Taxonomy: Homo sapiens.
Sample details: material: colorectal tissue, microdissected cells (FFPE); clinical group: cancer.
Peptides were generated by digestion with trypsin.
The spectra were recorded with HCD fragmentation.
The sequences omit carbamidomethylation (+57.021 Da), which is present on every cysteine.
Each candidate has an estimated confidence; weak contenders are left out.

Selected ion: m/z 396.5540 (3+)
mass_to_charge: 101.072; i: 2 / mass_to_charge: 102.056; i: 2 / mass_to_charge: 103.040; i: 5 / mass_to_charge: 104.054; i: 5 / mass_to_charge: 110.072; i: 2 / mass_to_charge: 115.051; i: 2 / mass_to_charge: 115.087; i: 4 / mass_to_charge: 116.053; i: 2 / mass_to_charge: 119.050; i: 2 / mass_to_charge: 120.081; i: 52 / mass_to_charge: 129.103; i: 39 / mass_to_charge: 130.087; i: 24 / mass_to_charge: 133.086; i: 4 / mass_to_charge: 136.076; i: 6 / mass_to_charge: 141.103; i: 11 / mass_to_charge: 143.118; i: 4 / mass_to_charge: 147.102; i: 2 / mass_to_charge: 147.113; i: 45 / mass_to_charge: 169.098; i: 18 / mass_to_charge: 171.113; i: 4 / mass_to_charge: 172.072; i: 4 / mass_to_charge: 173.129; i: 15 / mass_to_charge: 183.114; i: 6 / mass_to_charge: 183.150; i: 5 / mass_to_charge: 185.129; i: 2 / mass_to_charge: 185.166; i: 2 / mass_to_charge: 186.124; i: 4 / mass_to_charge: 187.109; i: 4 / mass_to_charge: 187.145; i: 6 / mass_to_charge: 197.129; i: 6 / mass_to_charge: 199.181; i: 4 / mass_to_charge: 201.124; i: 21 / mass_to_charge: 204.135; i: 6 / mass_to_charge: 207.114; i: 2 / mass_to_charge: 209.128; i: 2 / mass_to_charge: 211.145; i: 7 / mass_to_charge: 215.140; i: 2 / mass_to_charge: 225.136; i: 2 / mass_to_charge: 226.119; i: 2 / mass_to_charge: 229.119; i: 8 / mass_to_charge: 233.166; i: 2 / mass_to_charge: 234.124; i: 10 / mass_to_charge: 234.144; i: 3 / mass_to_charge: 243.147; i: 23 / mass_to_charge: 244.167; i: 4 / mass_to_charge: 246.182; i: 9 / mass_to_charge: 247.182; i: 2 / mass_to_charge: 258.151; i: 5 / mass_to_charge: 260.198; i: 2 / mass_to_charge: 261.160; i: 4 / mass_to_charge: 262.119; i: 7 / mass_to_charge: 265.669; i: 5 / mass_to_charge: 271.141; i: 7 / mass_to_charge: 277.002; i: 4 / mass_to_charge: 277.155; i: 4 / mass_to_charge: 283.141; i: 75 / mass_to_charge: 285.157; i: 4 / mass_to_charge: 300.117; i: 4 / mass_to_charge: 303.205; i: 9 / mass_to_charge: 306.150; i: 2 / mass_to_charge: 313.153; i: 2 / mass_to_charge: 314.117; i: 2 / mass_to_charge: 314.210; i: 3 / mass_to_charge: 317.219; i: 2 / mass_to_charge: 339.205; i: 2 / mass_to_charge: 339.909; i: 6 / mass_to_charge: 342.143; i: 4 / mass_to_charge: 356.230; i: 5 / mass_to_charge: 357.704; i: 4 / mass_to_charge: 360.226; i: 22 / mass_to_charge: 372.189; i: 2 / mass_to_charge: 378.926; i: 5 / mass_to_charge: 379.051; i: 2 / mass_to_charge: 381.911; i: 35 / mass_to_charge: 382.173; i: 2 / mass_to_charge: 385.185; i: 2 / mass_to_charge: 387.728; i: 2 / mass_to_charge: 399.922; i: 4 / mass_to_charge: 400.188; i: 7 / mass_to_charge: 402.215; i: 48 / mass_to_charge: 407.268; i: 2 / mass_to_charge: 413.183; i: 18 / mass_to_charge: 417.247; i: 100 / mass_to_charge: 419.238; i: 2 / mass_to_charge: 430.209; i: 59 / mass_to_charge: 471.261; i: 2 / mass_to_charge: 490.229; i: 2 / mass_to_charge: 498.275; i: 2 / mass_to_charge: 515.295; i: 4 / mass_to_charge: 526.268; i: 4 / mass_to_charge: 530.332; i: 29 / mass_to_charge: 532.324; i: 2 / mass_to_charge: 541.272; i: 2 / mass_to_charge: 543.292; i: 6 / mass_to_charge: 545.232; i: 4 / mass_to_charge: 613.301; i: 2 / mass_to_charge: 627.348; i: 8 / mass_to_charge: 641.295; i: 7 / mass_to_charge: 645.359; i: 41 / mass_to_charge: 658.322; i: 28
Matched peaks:
147.11 → y_1 +K
246.18 → y_2 +V
303.21 → y_3 +G
360.23 → y_4 +G
417.25 → y_5 +G
209.13 → y_5^2
530.33 → y_6 +L
265.67 → y_6^2
645.36 → y_7 +D
169.10 → b_2 +PA
283.14 → b_3 +N
430.21 → b_4 +F
543.29 → b_5 +L
658.32 → b_6 +D
129.10 → y_1-H2O
130.09 → y_1-NH3
627.35 → y_7-H2O
413.18 → b_4-NH3
526.27 → b_5-NH3
641.30 → b_6-NH3
141.10 → a_2
402.22 → a_4
115.05 → internal GG
143.12 → internal LG-CO
171.11 → internal LG
172.07 → internal GGG
201.12 → internal LD-CO
229.12 → internal LD
233.17 → internal FL-CO
234.12 → internal NF-CO
261.16 → internal FL
262.12 → internal NF
271.14 → internal GGGV
285.16 → internal LGGG
490.23 → internal NFLD
120.08 → Imm-F
Suggested sequence: PANFLDLGGGVK
Certainty: 99%
Modifications: none
Calculated mass: 1186.6346 Da
Mass error: +4.7 ppm
Organism: Homo sapiens